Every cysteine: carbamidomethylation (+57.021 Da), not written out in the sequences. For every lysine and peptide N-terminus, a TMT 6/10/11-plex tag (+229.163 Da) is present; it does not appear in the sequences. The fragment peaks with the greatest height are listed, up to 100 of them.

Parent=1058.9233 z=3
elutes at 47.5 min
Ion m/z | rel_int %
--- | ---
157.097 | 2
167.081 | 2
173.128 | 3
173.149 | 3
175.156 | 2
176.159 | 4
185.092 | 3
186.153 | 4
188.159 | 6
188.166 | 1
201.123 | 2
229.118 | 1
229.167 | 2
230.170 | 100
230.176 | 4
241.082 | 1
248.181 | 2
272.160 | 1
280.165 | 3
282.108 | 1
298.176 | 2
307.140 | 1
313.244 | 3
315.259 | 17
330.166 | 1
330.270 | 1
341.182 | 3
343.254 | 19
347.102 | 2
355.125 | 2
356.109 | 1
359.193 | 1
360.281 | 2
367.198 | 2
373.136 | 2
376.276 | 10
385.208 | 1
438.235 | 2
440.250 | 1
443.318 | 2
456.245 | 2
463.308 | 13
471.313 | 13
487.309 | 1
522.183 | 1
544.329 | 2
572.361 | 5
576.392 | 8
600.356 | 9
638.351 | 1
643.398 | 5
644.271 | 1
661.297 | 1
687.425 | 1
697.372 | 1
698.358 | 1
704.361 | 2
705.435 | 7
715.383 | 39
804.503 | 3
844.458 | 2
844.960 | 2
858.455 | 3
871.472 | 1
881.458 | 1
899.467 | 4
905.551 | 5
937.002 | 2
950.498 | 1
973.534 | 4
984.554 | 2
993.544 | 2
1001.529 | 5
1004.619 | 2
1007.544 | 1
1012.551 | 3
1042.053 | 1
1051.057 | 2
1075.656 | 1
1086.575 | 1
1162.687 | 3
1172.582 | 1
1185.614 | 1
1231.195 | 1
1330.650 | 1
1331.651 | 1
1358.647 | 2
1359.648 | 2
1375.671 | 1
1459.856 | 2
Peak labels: 376.276 = y1, 463.308 = y2, 576.392 = y3, 705.435 = y4, 804.503 = y5, 905.551 = y6, 1004.619 = y7, 1075.656 = y8, 1162.687 = y9, 1459.856 = y12, 343.254 = b1, 471.313 = b2, 600.356 = b3, 715.383 = b4, 899.467 = b6, 1012.551 = b7, 1172.582 = b8, 1358.647 = b10, 858.455 = b11^2, 950.498 = b13^2, 687.425 = y4-H2O, 697.372 = b4-H2O, 698.358 = b4-NH3, 881.458 = b6-H2O, 1042.053 = b15-NH3^2, 315.259 = a1, 443.318 = a2, 572.361 = a3, 871.472 = a6, 984.554 = a7, 1330.650 = a10, 157.097 = PS-CO internal, 167.081 = PS-H2O internal, 173.128 = SL-CO internal, 185.092 = PS internal, 201.123 = SL internal, 229.118 = VE internal, 272.160 = ISA internal, 280.165 = PSL-H2O internal, 298.176 = PSL internal, 330.166 = TVE internal, 347.102 = CGE internal, 355.125 = QED-H2O internal, 359.193 = SISA internal, 373.136 = QED internal, 385.208 = PSIS internal, 456.245 = PSISA internal, 487.309 = EK internal, 544.329 = GEK internal, 644.271 = PSLCGE internal, 704.361 = CGEK internal, 230.170 = whole tag, 1331.651 = a10 isotope, 1359.648 = b10 isotope
Suggested sequence: IQEDPSLCGEKPSISAVTVELSK
Match confidence: 99%
Theoretical neutral mass: 3173.7462 Da
Matched intensity: 80%
Source protein: COMM domain containing 9 (Commd9, Q3MIE7)
Species: Rattus norvegicus
Precursor neutral mass: 3173.748 Da
Order not fixed by the main ion series: P5-S6, G9-E10, P12-S13

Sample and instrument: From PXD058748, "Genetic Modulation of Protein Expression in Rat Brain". Taxonomy: Rattus norvegicus. Sample conditions: material: whole brain. Enzyme used for proteolysis: trypsin. Acquisition: HCD on Orbitrap Fusion.